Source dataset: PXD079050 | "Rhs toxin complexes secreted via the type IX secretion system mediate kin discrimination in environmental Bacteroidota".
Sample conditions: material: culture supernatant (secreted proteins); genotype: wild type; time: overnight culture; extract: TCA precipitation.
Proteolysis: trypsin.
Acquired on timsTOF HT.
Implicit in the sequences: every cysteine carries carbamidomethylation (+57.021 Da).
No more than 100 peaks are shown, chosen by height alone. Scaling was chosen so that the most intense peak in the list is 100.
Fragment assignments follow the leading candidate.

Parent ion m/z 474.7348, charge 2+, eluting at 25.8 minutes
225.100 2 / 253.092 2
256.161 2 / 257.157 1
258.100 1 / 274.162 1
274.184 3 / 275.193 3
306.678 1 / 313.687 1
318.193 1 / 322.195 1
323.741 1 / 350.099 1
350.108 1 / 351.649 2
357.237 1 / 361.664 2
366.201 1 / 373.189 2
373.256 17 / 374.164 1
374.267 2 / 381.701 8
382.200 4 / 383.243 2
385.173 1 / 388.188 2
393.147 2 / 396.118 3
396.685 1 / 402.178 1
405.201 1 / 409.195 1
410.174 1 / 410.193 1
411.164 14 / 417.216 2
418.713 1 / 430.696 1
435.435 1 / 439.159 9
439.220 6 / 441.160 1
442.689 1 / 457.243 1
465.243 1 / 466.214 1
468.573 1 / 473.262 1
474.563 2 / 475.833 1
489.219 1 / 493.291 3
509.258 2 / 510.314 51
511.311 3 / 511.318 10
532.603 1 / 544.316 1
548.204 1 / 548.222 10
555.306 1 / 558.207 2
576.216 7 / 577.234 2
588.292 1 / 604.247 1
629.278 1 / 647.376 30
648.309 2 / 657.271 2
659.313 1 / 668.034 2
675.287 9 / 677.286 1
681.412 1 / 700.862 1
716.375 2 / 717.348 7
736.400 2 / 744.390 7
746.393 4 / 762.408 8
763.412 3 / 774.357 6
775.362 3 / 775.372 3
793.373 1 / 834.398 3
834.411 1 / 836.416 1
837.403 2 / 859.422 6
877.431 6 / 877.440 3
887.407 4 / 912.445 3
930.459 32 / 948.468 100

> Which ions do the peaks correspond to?
274.184 y(2), 373.256 y(3), 510.314 y(4), 647.376 y(5), 762.408 y(6), 381.701 y(6) 2+, 877.431 y(7), 439.220 y(7) 2+, 439.159 b(4), 576.216 b(5), 675.287 b(6), 774.357 b(7), 257.157 y(2)-NH3, 493.291 y(4)-NH3, 744.390 y(6)-H2O, 373.189 y(6)-NH3 2+, 859.422 y(7)-H2O, 430.696 y(7)-NH3 2+, 558.207 b(5)-H2O, 657.271 b(6)-H2O, 411.164 a(4), 548.222 a(5), 466.214 precursor-NH3 2+, 948.468 precursor, 473.262 internal HHVV, 489.219 internal DHHV, 382.200 y(6) 2+ 13C, 511.318 y(4) 13C, 763.412 y(6) 13C, 775.362 b(7) 13C

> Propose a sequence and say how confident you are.
1. ADDHHVVR (almost certain, 99%)

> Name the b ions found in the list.
b4, b5, b6 and b7.

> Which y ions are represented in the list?
y2, y3, y4, y5, y6 and y7.

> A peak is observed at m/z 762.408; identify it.
m/z 762.408, ion y(6), the last 6 residues (DHHVVR), charge 1+.

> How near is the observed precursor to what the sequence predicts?
theoretical_mz=474.7359; error=-2.4 ppm.